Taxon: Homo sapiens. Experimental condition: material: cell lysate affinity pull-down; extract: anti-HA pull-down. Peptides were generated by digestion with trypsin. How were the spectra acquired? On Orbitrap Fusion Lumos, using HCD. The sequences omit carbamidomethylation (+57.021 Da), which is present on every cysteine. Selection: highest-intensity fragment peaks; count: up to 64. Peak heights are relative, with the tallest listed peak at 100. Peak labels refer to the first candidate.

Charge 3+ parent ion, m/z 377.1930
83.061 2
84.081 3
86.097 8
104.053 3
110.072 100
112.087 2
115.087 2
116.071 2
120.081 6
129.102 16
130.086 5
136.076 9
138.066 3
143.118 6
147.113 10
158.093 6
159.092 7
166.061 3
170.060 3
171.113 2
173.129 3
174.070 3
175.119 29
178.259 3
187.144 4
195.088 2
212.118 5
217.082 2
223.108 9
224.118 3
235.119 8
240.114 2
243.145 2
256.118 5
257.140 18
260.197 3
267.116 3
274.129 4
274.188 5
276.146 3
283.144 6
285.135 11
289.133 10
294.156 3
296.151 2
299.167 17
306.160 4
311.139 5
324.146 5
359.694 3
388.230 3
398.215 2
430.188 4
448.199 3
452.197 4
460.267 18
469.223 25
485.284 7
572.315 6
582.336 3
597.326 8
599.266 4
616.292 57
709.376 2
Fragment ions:
y1+ +R	175.119
y2+ +V	274.188
y3+ +N	388.230
y4+ +P	485.284
y4++	243.145
y5+ +S	572.315
y6+ +H	709.376
b2+ +WH	324.146
y1-NH3+	158.093
b8-H2O++	469.223
a2+	296.151
imm. H	110.072
imm. R-NH3	112.087
imm. W	159.092
Proposed peptides:
- WHPHSPNVR [99%]
PTMs: none
Molecular formula: C51H72N18O12
Mass error: -0.5 ppm
Share of listed intensity explained: 38%
Bond coverage: 7 of 8
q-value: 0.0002
Protein match: Isoform 2 of Band 4.1-like protein 4B (EPB41L4B, Q9H329-2)
Residues: 462-470
Organism: Homo sapiens
Observed mass: 1128.557 Da